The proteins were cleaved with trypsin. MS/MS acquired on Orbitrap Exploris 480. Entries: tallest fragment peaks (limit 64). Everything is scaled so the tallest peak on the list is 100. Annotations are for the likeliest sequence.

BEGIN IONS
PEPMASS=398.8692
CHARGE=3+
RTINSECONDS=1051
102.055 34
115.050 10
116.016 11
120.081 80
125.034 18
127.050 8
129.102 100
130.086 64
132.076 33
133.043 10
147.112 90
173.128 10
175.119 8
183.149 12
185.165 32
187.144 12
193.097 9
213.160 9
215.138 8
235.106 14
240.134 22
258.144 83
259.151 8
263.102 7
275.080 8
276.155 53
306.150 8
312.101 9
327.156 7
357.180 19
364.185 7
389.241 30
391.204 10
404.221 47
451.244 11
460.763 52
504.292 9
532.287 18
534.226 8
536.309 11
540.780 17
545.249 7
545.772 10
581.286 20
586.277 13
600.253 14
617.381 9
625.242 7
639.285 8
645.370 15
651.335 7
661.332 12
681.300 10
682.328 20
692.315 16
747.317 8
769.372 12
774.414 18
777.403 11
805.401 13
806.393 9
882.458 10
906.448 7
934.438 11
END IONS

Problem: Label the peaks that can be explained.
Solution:
102.055 → immonium E
120.081 → immonium F
129.102 → y1-H2O
130.086 → y1-NH3
133.043 → immonium C(cam)
147.112 → y1
235.106 → int. DF-CO
258.144 → y2-H2O
263.102 → int. DF
275.080 → b2
276.155 → y2
389.241 → y3
404.221 → y6 2+
460.763 → y7 2+
532.287 → int. LRDF
536.309 → y4
540.780 → y8 2+
545.249 → int. C[Carbamidomethyl]LRD
651.335 → y5

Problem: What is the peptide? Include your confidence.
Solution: NC[Carbamidomethyl]LRDFIEK
Probability correct: 99%
Close rivals: none

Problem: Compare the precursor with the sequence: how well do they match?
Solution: The computed m/z is 398.8694; the error is therefore -0.4 ppm.

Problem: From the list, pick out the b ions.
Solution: b2.